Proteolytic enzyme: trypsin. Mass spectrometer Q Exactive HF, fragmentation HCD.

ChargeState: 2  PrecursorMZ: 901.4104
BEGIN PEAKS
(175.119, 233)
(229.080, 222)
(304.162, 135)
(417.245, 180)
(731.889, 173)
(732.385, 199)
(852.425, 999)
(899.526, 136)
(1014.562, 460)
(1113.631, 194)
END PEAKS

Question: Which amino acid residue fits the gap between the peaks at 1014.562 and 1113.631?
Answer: The interval measures 99.069 and matches valine (V), residue mass 99.068.

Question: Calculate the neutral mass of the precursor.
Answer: It comes to 1800.806 Da, via (m/z − 1.00728) × 2.

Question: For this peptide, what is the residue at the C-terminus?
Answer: Arginine [R].

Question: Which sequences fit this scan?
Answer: DGS(+79.97)PDHVDQIQIIER
Chance of being right: 99%

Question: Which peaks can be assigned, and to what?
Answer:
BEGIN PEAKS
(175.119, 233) y1
(229.080, 222) none
(304.162, 135) y2
(417.245, 180) y3
(731.889, 173) y12++
(732.385, 199) y12++ isotope
(852.425, 999) precursor-H3PO4++
(899.526, 136) y7
(1014.562, 460) y8
(1113.631, 194) y9
END PEAKS

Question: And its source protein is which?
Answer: F-BAR domain-containing protein (spv-1, G5EF80), residues 933 to 947.

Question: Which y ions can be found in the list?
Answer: y1, y2, y3, y7, y8, y9 and y12.